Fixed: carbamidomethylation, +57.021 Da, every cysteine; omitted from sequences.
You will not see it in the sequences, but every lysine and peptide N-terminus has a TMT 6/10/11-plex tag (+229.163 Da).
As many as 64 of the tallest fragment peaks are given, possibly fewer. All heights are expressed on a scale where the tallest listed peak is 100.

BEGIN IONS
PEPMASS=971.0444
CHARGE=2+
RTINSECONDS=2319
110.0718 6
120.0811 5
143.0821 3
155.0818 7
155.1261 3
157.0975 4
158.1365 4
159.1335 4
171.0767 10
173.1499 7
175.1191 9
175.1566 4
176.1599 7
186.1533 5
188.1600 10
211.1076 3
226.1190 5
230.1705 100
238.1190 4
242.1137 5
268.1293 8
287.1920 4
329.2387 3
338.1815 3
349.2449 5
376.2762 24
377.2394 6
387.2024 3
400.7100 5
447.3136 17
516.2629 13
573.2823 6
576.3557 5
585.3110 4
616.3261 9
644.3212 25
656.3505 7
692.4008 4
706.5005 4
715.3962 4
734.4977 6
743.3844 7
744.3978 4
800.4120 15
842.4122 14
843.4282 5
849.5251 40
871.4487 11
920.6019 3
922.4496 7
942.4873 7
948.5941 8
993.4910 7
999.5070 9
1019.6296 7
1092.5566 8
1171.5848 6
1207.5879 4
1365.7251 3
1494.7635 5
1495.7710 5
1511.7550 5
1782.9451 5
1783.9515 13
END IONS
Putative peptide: FKDVAGCEEAK
Conf.: very high
Alternative assignments: none close
Modifications: only the fixed ones; Mass error: +5.0 ppm; Explained intensity: 48%; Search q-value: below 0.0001; Source protein: Mitochondrial inner membrane m-AAA protease component AFG3L2 (Afg3l2, Q8JZQ2); Species: Mus musculus
Annotated peaks: y1 376.2762; y2 447.3136; y3 576.3557; y6 922.4496; y7 993.4910; y8 1092.5566; y9 1207.5879; b1 377.2394; b2 734.4977; b3 849.5251; b4 948.5941; b5 1019.6296; b8 1365.7251; b9 1494.7635; a1 349.2449; a2 706.5005; a4 920.6019; imm. F 120.0811; tag ion 230.1705; b9 isotope 1495.7710

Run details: Material from Mus musculus was analysed. The proteins had been digested by trypsin. The instrument used was Q Exactive HF.